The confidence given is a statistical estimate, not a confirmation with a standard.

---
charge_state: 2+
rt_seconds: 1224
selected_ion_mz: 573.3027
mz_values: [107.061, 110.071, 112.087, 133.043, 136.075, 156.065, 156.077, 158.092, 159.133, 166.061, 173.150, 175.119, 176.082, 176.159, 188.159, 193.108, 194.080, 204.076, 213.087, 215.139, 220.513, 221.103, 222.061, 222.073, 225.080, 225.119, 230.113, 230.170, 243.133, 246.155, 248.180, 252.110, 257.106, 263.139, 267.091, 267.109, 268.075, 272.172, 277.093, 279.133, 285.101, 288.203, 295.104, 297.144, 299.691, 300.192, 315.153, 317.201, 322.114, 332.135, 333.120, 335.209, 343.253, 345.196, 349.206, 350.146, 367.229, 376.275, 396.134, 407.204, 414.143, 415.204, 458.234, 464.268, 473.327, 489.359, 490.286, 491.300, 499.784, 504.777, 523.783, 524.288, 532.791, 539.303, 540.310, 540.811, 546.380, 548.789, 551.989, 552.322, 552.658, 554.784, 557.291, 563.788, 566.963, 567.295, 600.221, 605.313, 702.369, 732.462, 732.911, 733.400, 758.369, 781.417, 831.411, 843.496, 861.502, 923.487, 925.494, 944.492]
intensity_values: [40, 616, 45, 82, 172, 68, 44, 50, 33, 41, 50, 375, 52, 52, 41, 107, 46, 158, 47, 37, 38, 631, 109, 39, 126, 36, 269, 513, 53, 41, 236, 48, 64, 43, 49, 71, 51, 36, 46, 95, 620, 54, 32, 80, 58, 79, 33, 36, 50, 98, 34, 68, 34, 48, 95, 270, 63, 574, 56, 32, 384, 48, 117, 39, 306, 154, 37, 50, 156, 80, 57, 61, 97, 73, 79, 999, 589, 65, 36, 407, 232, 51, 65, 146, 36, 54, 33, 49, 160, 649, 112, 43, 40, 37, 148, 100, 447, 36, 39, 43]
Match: M[Oxidation]HEWGLK[TMT6plex] (very strong)
Modified residues: oxidation on M1 and a TMT 6/10/11-plex tag on K7 | Monoisotopic mass: 1144.5902 Da | Explained intensity: 44% | Bonds covered: 6 of 6 | Organism: Oceanidesulfovibrio marinus | Measured neutral mass: 1144.591 Da
Matched peaks: 376.28 = y1 +K[TMT6plex] | 489.36 = y2 +L | 546.38 = y3 +G | 732.46 = y4 +W | 861.50 = y5 +E | 499.78 = y6++ +H | 285.10 = b2 +M[Oxidation]H | 414.14 = b3 +E | 600.22 = b4 +W | 843.50 = y5-H2O | 221.10 = b2-CH4SO | 267.09 = b2-H2O | 350.15 = b3-CH4SO | 396.13 = b3-H2O | 257.11 = a2 | 110.07 = imm H | 230.17 = cleaved tag

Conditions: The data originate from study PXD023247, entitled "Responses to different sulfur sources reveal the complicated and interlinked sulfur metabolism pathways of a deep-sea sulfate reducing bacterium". Derived from Oceanidesulfovibrio marinus. Recorded for this sample: run type: fraction series; strain: CS1; material: cells. The protease here was trypsin. The instrument in this experiment was Q Exactive Plus; ions were fragmented by HCD.